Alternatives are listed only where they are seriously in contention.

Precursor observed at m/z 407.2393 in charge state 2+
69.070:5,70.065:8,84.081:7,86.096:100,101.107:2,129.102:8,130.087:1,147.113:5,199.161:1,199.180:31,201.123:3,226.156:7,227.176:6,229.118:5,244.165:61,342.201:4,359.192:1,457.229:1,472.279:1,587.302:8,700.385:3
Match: IIDIDPK
Assignment confidence: 0.99
Modified residues: none
Molecular formula: C37H64N8O12
Intensity explained: 98%
Cleavages seen: 6 of 6
From protein: Small ribosomal subunit protein bS1 (rpsA, P56008)
Protein positions: 344-350
Observed mass: 812.464 Da
Peak identities:
- y1, 147.113
- y2, 244.165
- y3, 359.192
- y4, 472.279
- y5, 587.302
- y6, 700.385
- b2, 227.176
- b3, 342.201
- y1-H2O, 129.102
- y1-NH3, 130.087
- y2-H2O, 226.156
- a2, 199.180
- int. ID-CO, 201.123
- int. ID, 229.118
- int. IDID, 457.229
- imm(P), 70.065
- imm(K-NH3), 84.081
- imm(L/I), 86.096
- imm(K), 101.107

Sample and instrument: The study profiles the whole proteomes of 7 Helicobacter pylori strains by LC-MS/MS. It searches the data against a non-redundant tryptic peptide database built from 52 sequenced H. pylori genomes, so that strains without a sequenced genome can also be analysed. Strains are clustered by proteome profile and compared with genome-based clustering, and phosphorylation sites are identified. Proteolysis: trypsin.